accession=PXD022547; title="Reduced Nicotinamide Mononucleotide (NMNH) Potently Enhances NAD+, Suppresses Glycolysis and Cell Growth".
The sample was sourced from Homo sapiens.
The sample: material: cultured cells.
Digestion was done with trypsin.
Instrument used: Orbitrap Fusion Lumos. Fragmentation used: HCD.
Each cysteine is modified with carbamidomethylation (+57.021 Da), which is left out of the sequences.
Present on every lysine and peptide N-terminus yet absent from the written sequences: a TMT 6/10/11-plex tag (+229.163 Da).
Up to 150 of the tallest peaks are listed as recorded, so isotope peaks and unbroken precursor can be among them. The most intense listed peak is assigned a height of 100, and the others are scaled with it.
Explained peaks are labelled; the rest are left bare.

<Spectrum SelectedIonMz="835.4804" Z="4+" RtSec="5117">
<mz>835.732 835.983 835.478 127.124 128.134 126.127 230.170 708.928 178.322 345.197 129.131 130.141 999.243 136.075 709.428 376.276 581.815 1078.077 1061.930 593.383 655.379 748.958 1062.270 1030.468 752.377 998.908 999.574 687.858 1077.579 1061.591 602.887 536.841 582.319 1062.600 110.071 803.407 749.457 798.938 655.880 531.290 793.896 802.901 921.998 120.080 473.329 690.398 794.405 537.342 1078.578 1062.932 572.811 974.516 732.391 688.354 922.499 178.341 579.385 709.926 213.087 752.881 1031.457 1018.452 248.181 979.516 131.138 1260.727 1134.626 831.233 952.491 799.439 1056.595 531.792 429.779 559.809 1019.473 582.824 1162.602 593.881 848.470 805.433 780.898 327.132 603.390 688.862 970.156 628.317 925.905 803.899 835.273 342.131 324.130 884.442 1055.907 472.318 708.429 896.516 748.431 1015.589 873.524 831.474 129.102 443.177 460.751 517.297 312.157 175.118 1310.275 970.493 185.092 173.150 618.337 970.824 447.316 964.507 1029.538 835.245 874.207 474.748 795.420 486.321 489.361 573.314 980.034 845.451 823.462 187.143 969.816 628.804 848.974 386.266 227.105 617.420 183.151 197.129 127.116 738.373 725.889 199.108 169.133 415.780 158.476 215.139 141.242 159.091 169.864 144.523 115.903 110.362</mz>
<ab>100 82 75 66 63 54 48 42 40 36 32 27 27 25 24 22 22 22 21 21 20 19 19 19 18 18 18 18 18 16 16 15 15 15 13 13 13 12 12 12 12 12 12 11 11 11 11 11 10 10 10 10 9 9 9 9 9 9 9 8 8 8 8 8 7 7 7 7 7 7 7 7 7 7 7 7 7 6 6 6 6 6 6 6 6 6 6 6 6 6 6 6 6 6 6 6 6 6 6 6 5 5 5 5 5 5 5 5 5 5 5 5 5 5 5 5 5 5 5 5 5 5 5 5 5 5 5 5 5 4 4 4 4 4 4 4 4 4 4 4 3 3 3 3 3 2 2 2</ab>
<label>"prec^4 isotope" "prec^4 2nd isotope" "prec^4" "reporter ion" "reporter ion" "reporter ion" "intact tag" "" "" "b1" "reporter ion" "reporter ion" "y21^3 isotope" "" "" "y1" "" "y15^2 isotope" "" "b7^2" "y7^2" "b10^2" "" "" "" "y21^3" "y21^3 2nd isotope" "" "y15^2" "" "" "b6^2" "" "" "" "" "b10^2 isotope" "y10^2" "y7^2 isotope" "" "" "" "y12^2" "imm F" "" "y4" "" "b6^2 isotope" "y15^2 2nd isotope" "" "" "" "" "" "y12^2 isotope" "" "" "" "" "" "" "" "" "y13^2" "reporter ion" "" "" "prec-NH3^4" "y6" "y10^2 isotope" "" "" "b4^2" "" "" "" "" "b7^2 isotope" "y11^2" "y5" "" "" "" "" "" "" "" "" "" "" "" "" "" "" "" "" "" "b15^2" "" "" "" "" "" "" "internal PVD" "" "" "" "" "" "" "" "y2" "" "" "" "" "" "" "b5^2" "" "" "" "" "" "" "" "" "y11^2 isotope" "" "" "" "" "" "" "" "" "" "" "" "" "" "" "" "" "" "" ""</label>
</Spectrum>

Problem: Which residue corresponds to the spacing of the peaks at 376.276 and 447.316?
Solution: Here the gap is 71.040, a match for alanine (A) with its residue mass of 71.037.

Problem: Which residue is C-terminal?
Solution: K (lysine).

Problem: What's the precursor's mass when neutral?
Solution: Computed: 3337.892 Da. Method: (m/z − 1.00728) × 4.

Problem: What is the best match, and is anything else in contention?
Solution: N[+0.9840]GVKITLPVDFVTADKFDENAK (very high, 99%)

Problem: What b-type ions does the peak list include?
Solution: b1, b4, b5, b6, b7, b10 and b15.